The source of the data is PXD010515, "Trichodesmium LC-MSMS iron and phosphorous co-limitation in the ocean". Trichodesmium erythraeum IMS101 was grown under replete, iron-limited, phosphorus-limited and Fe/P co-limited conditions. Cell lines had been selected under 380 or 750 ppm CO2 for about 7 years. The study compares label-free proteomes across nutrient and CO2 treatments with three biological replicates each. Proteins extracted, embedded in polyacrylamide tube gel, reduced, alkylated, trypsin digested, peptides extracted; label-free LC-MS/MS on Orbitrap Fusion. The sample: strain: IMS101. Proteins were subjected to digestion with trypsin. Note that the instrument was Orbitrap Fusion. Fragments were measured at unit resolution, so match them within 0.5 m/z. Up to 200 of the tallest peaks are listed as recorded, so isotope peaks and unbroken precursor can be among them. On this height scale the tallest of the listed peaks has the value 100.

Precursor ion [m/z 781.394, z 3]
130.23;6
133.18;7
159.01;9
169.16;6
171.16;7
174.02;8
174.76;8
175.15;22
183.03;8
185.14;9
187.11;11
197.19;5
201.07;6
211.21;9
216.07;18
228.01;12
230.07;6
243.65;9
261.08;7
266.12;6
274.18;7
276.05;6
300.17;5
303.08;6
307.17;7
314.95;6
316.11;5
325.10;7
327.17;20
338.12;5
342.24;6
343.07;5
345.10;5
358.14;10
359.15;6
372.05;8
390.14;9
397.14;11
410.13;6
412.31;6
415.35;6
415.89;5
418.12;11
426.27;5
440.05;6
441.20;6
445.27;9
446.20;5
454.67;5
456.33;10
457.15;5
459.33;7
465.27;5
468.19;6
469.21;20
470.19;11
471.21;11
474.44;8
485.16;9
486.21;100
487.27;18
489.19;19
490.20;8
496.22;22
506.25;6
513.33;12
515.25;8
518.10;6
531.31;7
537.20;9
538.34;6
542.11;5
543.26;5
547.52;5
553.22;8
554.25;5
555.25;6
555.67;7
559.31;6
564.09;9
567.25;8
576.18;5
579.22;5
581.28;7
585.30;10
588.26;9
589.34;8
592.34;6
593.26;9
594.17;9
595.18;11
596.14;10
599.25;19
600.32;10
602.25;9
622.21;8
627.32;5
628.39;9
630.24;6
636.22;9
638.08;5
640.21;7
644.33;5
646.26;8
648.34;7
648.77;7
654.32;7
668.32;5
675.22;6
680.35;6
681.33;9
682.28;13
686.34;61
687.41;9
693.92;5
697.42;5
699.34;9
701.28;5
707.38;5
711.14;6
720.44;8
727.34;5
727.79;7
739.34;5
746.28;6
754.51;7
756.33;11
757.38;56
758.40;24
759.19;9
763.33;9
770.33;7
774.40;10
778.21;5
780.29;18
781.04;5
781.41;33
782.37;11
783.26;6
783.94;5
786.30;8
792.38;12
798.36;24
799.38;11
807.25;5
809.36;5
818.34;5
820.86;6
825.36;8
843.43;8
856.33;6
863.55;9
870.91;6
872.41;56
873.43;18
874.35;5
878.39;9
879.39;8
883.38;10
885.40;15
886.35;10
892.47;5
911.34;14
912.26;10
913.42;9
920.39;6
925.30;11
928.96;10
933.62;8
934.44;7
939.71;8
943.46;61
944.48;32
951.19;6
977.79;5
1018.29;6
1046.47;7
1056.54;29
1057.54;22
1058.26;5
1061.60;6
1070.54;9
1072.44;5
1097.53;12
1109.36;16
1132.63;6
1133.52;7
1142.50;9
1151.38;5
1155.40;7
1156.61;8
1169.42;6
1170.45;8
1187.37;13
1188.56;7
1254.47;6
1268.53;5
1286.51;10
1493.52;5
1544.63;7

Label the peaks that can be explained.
[(159.01, "imm W"), (175.15, "y1"), (216.07, "b2"), (243.65, "y4++"), (303.08, "b3"), (468.19, "y4-H2O"), (469.21, "y4-NH3"), (486.21, "y4"), (487.27, "y4 M+1"), (496.22, "b5-NH3"), (513.33, "b5"), (581.28, "y5-H2O"), (585.30, "b10-H2O++"), (599.25, "y5"), (668.32, "y6-H2O"), (681.33, "b6-H2O"), (682.28, "b6-NH3"), (686.34, "y6"), (687.41, "y6 M+1"), (699.34, "b6"), (739.34, "y7-H2O"), (757.38, "y7"), (758.40, "y7 M+1"), (798.36, "b7"), (799.38, "b7 M+1"), (863.55, "b16-H2O++"), (872.41, "y8"), (873.43, "y8 M+1"), (928.96, "b17++"), (943.46, "y9"), (944.48, "y9 M+1"), (1056.54, "y10"), (1057.54, "y10 M+1"), (1286.51, "b11"), (1544.63, "y14")]

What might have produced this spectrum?
TNSPIWVMEEVIADASIPVDR (prob. 99%)

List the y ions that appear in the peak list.
y1, y4, y5, y6, y7, y8, y9, y10 and y14.

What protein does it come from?
BFN domain-containing protein (Tery_2568, Q111Q7), residues 114 to 134.

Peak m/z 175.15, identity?
It is y1 at m/z 175.15: the last residue (R), charge 1+.

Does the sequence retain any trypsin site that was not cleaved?
None present.